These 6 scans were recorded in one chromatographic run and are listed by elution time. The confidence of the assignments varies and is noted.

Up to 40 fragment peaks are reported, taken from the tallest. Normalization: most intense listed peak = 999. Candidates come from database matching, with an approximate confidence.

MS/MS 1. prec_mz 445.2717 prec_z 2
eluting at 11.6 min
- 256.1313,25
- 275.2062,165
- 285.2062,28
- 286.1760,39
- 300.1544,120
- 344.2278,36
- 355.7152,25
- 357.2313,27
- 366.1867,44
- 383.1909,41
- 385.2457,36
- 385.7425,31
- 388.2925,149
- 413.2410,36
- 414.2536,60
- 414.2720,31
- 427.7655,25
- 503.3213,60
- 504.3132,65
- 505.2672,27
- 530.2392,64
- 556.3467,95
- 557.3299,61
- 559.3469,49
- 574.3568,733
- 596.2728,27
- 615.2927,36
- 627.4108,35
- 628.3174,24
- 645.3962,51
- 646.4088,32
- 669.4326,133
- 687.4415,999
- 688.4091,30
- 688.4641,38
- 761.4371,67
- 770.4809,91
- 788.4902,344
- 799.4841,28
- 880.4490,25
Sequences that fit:
1) TTLADIKK, 98%
Cleavages seen: 6 of 7; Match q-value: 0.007
Annotated peaks: 275.2062 -> y2, 286.1760 -> int(TLA), 300.1544 -> int(LAD), 344.2278 -> y6^2, 385.7425 -> y7-H2O^2, 388.2925 -> y3, 413.2410 -> int(LADI), 503.3213 -> y4, 556.3467 -> y5-H2O, 557.3299 -> y5-NH3, 574.3568 -> y5, 669.4326 -> y6-H2O, 687.4415 -> y6, 770.4809 -> y7-H2O, 788.4902 -> y7

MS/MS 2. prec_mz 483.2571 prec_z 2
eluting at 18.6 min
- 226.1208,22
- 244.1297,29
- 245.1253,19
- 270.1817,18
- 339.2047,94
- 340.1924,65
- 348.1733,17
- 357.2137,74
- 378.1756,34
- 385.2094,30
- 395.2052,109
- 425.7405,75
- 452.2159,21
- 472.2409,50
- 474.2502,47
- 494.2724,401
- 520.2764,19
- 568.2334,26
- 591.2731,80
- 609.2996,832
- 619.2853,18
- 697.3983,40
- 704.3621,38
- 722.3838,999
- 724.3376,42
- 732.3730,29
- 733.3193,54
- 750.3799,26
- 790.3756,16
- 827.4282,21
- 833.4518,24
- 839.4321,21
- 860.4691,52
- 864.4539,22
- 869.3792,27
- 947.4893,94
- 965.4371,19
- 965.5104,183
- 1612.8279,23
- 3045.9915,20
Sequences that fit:
1) DKLDVGYR, 95%
Cleavages seen: 5 of 7; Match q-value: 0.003
Annotated peaks: 226.1208 -> b2-H2O, 244.1297 -> b2, 339.2047 -> b3-H2O, 357.2137 -> b3, 378.1756 -> y3-NH3, 385.2094 -> int(LDVG), 395.2052 -> y3, 425.7405 -> y7^2, 472.2409 -> b4, 474.2502 -> parent-H2O^2, 494.2724 -> y4, 609.2996 -> y5, 722.3838 -> y6, 833.4518 -> y7-NH3, 965.5104 -> parent

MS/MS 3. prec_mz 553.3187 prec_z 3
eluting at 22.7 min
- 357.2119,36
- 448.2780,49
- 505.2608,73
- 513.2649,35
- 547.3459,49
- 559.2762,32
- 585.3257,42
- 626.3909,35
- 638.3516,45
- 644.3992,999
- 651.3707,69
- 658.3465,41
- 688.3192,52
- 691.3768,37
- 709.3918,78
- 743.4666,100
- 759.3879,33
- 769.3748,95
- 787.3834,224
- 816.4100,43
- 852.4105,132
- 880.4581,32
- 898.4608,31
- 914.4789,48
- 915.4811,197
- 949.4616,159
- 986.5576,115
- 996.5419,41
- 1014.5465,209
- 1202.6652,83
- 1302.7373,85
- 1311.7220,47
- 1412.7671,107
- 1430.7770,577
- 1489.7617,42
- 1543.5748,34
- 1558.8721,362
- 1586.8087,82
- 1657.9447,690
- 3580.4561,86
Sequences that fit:
1) VKEVESDKVPVTVTK, 99%
Cleavages seen: 11 of 14; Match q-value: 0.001
Annotated peaks: 357.2119 -> b3, 448.2780 -> y4, 547.3459 -> y5, 585.3257 -> b5, 626.3909 -> y6-H2O, 644.3992 -> y6, 651.3707 -> y12^2, 743.4666 -> y7, 759.3879 -> a7, 769.3748 -> b7-H2O, 787.3834 -> b7, 898.4608 -> b8-NH3, 915.4811 -> b8, 986.5576 -> a9, 996.5419 -> b9-H2O, 1014.5465 -> b9, 1202.6652 -> y11, 1311.7220 -> b12, 1412.7671 -> y13-H2O, 1430.7770 -> y13, 1558.8721 -> y14, 1657.9447 -> parent

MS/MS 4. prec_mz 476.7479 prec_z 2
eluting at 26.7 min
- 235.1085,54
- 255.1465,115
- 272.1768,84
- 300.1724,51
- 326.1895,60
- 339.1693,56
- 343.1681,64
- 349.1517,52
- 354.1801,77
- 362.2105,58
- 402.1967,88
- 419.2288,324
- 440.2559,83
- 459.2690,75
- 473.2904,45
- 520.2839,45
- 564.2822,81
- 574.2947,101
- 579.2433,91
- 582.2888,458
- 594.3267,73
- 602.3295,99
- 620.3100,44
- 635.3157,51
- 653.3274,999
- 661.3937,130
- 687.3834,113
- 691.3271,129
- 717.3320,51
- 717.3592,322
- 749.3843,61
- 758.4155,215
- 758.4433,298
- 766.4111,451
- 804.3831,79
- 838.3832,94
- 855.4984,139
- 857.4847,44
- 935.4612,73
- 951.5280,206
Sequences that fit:
1) WLAYGQSK, 95%
Cleavages seen: 5 of 7; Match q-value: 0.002
Annotated peaks: 235.1085 -> int(AY), 272.1768 -> a2, 300.1724 -> b2, 349.1517 -> int(YGQ), 362.2105 -> y3, 402.1967 -> y4-NH3, 419.2288 -> y4, 564.2822 -> y5-H2O, 582.2888 -> y5, 635.3157 -> y6-H2O, 653.3274 -> y6, 749.3843 -> y7-NH3, 766.4111 -> y7

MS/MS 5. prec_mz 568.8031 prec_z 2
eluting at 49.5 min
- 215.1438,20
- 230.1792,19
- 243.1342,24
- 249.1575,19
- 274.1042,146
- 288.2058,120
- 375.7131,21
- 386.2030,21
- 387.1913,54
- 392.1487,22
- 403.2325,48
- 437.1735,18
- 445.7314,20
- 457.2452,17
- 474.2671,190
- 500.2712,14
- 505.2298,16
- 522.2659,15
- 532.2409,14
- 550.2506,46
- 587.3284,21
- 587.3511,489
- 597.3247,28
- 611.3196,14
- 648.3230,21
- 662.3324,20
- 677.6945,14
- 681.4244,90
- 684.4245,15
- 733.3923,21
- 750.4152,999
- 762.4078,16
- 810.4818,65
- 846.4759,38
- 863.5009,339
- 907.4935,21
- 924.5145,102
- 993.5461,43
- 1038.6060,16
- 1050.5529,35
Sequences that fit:
1) GSEYLIDALR, 70%
2) GSEYLIADLR, 15%
Annotated peaks, assuming the first: 274.1042 -> b3, 288.2058 -> y2, 437.1735 -> b4, 457.2452 -> y4-NH3, 474.2671 -> y4, 532.2409 -> b5-H2O, 550.2506 -> b5, 587.3511 -> y5, 846.4759 -> y7-NH3, 863.5009 -> y7

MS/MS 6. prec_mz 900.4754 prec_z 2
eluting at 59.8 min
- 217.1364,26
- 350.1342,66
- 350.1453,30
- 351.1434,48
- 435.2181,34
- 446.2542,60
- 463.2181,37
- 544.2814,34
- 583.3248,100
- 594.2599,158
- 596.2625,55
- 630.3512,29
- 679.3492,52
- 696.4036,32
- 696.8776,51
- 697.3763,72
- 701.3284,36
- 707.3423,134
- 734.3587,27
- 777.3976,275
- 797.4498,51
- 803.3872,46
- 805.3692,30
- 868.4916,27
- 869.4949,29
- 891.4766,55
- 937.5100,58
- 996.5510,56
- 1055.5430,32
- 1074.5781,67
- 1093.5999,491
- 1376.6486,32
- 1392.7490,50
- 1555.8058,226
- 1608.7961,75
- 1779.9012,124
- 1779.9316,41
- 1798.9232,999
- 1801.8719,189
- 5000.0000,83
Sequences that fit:
1) MIYGELPRGTVHDALK, 90%
Cleavages seen: 7 of 15; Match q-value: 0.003
Annotated peaks: 217.1364 -> a2, 350.1342 -> int(YGE), 446.2542 -> y4, 463.2181 -> int(IYGE), 583.3248 -> y5, 594.2599 -> b5, 696.8776 -> y13^2, 697.3763 -> y13^2 isotope, 707.3423 -> b6, 891.4766 -> parent-H2O^2, 996.5510 -> y9, 1093.5999 -> y10, 1392.7490 -> y13, 1555.8058 -> y14

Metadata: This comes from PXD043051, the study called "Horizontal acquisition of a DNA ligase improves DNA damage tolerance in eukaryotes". The sample is from Adineta vaga. The sample: material: whole animal soluble protein extract. Protease for the digest: trypsin. Data were collected on timsTOF Pro.